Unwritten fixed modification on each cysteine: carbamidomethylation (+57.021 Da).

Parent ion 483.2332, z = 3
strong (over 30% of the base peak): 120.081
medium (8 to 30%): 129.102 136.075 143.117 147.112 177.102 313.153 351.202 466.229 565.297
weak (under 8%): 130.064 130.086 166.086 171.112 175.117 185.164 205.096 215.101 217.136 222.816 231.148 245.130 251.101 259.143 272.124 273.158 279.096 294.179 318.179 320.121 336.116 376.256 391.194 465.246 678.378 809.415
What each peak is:
mz,ion
120.081,immonium F
136.075,immonium Y
177.102,a2
351.202,y3
129.102,y1-H2O
565.297,y5
147.112,y1
466.229,y4
678.378,y6
272.124,internal DGV
130.086,y1-NH3
279.096,internal YD
217.136,internal ML-CO
336.116,internal YDG
294.179,y2
205.096,b2
809.415,y7
245.130,internal ML
215.101,internal VD
251.101,internal YD-CO
320.121,internal DGF
Assignment: GFYDGVMLVDGFK
Match probability: 99%
Elemental formula: C68H98N14O19S
Precursor mass error: -5.2 ppm
Intensity explained: 81%
Observed mass: 1446.678 Da

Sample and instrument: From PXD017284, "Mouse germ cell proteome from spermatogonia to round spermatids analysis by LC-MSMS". Material from Mus musculus was analysed. Sample details: material: male germ cells; fraction: fraction 3. Cleaved with trypsin. MS/MS on Q Exactive HF, fragmentation by HCD.